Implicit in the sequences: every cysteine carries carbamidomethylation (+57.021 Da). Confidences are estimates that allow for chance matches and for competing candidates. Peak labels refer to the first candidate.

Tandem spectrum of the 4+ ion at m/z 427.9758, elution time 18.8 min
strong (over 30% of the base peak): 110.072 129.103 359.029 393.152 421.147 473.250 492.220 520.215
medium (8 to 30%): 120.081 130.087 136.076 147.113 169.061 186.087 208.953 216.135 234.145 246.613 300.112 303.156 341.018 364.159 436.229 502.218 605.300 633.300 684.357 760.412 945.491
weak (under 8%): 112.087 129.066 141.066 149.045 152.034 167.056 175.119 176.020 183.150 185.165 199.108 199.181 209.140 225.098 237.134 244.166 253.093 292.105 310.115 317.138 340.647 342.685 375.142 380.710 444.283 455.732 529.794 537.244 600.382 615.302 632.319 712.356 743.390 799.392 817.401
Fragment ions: {"b4-H2O": 421.147, "b5-H2O": 520.215, "y1-H2O": 129.103, "y8++": 473.250, "imm H": 110.072, "b11++": 633.300, "y1-NH3": 130.087, "y2": 234.145, "y1": 147.113, "y6": 760.412, "internal GQ": 186.087, "internal GQCR": 502.218, "b2-H2O": 169.061, "y2-H2O": 216.135, "y7-NH3++": 436.229, "y8": 945.491, "y4": 444.283, "internal GDH": 310.115, "y9++": 529.794, "y6-NH3": 743.390, "internal CR": 317.138, "y6++": 380.710, "imm R-NH3": 112.087, "internal HV": 237.134, "y5": 600.382, "internal HV-CO": 209.140, "internal DH-CO": 225.098, "internal DH": 253.093}
Putative IDs:
* EGDHVIIGQCRPLSK, 0.99
Mods: only the fixed ones
Bond coverage: 7 of 14
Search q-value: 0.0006
Protein match: Small ribosomal subunit protein uS17x (RPS11C, P42733)
Position in protein: 120-134
Order not fixed by the main ion series: E1-I6, G8-Q9, P12-L13

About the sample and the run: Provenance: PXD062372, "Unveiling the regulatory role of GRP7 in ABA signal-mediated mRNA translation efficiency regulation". The sample was sourced from Arabidopsis thaliana. Conditions of this sample: material: seedlings, 3 days old; strain: Col-0; genotype: pACTIN2::FLAG-eL18y transgenic; extract: anti-FLAG immunoprecipitate; method: in-gel digest, nanoLC-MS/MS Q Exactive. The protein sample was treated with trypsin for digestion. Method used for fragmentation: HCD.